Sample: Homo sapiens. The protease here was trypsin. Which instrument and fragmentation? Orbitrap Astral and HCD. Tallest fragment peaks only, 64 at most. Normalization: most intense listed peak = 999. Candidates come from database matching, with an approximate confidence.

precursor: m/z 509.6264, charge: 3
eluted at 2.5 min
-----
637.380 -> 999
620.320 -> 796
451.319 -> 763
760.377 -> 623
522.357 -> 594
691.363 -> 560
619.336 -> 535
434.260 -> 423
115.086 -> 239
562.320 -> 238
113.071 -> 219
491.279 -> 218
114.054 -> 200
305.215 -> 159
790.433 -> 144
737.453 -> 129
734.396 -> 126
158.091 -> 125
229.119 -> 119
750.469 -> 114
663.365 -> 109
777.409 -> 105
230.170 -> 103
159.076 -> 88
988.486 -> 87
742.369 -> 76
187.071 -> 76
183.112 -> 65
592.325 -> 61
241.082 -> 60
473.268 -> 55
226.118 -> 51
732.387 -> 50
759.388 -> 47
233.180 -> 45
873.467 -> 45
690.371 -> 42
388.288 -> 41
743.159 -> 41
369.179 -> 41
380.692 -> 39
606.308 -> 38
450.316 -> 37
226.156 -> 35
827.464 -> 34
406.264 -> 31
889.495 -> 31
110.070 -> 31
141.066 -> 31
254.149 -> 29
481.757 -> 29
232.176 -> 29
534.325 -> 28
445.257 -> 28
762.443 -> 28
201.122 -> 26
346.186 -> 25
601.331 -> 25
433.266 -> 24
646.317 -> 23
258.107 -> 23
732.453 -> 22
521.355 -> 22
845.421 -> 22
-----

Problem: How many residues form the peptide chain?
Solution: The peptide has 9 residues.

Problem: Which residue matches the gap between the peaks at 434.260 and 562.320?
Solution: The peaks are 128.060 apart, matching glutamine (Q) with residue mass 128.059.

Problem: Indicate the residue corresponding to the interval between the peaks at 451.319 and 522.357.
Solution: The interval measures 71.038 and matches alanine (A), residue mass 71.037.

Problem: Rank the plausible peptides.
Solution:
* (+304.21)-EQGASDLAK(+304.21) (95%)

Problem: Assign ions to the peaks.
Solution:
451.32 y1+
522.36 y2+
750.47 y4+
434.26 b1+
562.32 b2+
619.34 b3+
690.37 b4+
777.41 b5+
732.45 y4-H2O+
601.33 b3-H2O+
759.39 b5-H2O+
760.38 b5-NH3+
988.49 b7-NH3+
406.26 a1+
534.33 a2+
305.22 tag ion

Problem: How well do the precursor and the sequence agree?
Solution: Calculation gives m/z 509.6272, hence an error of -1.5 ppm.

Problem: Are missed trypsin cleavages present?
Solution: None present.